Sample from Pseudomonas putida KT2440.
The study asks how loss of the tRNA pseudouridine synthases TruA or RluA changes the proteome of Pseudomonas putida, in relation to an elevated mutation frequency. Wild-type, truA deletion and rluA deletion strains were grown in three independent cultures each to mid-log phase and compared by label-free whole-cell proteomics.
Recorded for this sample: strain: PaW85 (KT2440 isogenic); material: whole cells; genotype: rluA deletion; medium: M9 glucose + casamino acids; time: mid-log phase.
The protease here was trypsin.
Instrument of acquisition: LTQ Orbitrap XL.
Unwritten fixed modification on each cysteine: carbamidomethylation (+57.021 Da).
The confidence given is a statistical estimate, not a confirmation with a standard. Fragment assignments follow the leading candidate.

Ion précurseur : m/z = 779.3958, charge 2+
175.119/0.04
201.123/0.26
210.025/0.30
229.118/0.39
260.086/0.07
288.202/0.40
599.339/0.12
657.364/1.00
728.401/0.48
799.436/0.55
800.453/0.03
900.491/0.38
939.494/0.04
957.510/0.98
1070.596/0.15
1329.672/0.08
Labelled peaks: y7 at 657.36 | y11 at 957.51 | y9 at 799.44 | y8 at 728.40 | b2 at 229.12 | y10 at 900.49 | a2 at 201.12 | y12 at 1070.60 | y15 at 1329.67 | internal SGD at 260.09 | y11-H2O at 939.49 | y1 at 175.12
Proposed peptides:
* VESGDLGTAAPAAGSVR (secure, 99%)
Modifications: none
Calculated mass: 1556.7794 Da
Mass error: -1.5 ppm
Measured neutral mass: 1556.777 Da
Stretches of unproven order: V1-E2, S3-D5, P11-V16